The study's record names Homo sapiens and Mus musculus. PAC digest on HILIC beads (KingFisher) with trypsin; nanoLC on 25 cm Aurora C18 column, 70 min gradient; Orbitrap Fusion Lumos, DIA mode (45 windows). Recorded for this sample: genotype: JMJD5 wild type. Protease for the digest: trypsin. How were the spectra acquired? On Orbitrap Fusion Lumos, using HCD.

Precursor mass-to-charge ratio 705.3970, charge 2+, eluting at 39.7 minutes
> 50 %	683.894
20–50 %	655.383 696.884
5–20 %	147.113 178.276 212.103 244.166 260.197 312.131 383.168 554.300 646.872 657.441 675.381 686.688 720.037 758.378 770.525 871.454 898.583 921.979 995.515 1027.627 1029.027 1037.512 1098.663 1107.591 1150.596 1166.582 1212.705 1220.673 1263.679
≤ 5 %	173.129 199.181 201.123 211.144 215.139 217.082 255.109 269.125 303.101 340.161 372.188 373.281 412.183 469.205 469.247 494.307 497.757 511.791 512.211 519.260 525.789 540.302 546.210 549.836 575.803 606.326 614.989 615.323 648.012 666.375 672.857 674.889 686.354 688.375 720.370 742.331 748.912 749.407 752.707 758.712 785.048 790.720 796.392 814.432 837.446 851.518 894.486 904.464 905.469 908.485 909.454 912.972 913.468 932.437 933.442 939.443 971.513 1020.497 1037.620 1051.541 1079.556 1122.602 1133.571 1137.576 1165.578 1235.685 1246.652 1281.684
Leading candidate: [Carbamyl]-GPNAEQLRQLLK
Reliability: 90%
Other candidates: none found
Mods: carbamylation on the N-terminus
Calculated mass: 1408.7787 Da
Precursor mass error: +0.6 ppm
Bonds covered: 11 of 11
Protein: Serine/threonine-protein phosphatase 6 regulatory subunit 1 (PPP6R1, Q9UPN7)
Measured neutral mass: 1408.779 Da
Fragment assignments:
precursor-NH3++: 696.88
y(11)++: 655.38
b(11): 1263.68
y(1): 147.11
b(10): 1150.60
y(8): 1027.63
y(2): 260.20
y(7): 898.58
y(9): 1098.66
b(9): 1037.51
y(5): 657.44
b(3): 312.13
y(10): 1212.71
b(4): 383.17
y(11)-NH3++: 646.87
y(6): 770.53
b(8): 909.45
b(9)++: 519.26
y(9)++: 549.84
a(10): 1122.60
b(10)-NH3: 1133.57
b(11)-NH3: 1246.65
a(11): 1235.69
b(5): 512.21
int. PNAE: 412.18
y(3): 373.28
b(10)++: 575.80